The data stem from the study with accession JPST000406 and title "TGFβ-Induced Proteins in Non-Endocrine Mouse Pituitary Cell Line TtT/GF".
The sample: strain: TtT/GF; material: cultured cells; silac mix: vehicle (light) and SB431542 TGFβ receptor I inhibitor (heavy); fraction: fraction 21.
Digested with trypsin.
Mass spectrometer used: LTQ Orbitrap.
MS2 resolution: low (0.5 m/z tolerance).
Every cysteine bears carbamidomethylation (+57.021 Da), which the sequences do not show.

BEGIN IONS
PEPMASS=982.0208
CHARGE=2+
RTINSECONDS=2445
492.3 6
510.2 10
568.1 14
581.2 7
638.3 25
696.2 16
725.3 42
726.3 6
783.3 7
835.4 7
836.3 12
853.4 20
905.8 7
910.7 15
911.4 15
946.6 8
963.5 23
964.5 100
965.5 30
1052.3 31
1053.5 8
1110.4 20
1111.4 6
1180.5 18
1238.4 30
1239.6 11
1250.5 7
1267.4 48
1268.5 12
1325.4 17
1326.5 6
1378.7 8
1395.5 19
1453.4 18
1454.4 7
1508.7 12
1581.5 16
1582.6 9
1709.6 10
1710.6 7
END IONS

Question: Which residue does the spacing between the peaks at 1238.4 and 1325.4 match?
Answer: The spacing of 87.0 matches serine (S), whose residue mass is 87.0.

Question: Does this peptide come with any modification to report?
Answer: Yes, this peptide has a heavy SILAC label on K19.

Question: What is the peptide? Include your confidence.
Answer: AAAQLLQSQAQQSGAQQTK(+6) [99%]

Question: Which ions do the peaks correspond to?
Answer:
510.2 → y(4)
568.1 → b(6)
581.2 → y(5)
638.3 → y(6)
696.2 → b(7)
725.3 → y(7)
726.3 → y(7) 13C
783.3 → b(8)
835.4 → y(8)-H2O
836.3 → y(8)-NH3
853.4 → y(8)
910.7 → y(17)++
911.4 → b(9)
946.6 → y(18)++
1052.3 → y(10)
1053.5 → y(10) 13C
1110.4 → b(11)
1111.4 → b(11) 13C
1180.5 → y(11)
1238.4 → b(12)
1239.6 → b(12) 13C
1250.5 → y(12)-NH3
1267.4 → y(12)
1268.5 → y(12) 13C
1325.4 → b(13)
1326.5 → b(13) 13C
1395.5 → y(13)
1453.4 → b(15)
1454.4 → b(15) 13C
1508.7 → y(14)
1581.5 → b(16)
1582.6 → b(16) 13C
1709.6 → b(17)
1710.6 → b(17) 13C